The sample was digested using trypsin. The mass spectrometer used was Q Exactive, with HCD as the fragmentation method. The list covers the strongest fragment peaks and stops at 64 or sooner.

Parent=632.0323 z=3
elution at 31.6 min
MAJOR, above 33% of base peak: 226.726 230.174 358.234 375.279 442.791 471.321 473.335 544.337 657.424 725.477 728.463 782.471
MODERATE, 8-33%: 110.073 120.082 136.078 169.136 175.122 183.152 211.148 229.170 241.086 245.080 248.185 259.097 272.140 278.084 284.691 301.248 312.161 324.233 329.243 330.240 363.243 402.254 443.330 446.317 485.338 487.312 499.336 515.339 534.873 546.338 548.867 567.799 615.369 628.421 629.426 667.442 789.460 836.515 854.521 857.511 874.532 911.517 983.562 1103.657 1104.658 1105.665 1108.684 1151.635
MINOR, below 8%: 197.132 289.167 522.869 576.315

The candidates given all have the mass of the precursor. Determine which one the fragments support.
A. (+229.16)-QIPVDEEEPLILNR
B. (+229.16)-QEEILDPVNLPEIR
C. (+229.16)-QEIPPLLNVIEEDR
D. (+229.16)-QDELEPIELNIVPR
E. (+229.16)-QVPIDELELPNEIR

Answer A: (+229.16)-QIPVDEEEPLILNR.

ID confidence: 99%
Interpreted peaks:
y1 +R	175.122
y2 +N	289.167
y3 +L	402.254
y4 +I	515.339
y5 +L	628.421
y6 +P	725.477
y6++	363.243
y7 +E	854.521
y8 +E	983.562
b1 +(+229.16)-Q	358.234
b2 +I	471.321
b4 +PV	667.442
b5 +D	782.471
b6 +E	911.517
y2-NH3	272.140
y7-H2O	836.515
a1	330.240
a2	443.330
internal PVD	312.161
internal PLI	324.233
tag ion	230.174